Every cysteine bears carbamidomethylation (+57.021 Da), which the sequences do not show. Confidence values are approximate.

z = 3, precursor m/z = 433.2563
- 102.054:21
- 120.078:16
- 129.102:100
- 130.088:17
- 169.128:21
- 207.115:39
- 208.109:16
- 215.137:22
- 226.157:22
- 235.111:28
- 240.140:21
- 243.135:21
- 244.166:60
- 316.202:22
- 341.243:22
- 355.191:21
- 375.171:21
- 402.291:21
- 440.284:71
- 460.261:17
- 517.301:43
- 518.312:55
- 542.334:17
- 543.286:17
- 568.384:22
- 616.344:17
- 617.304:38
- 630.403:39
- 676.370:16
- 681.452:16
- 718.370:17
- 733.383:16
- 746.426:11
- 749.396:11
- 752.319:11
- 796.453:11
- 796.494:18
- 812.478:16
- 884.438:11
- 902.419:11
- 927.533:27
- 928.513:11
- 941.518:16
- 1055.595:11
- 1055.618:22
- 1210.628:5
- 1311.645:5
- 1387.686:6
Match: IEKMDLKPVPK
Reliability: firm
Modifications: none; Precursor error: -0.4 ppm; Intensity explained: 47%; Cleavages seen: 7 of 10
Explained peaks: 102.054 imm(E); 129.102 y1-H2O; 130.088 y1-NH3; 215.137 a2; 226.157 y2-H2O; 243.135 b2; 244.166 y2; 341.243 y6^2+; 375.171 internal-KMD; 440.284 y4; 568.384 y5; 617.304 b5; 681.452 y6; 796.494 y7; 927.533 y8; 1055.618 y9

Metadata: Taxonomy: Cyprinus carpio. Recorded for this sample: material: skin mucus; treatment: Ichthyophthirius multifiliis exposure by cohabitation; time: 9 days post-exposure; group: exposed 9 days. The proteins had been digested by trypsin. Instrument for these spectra: TripleTOF 5600.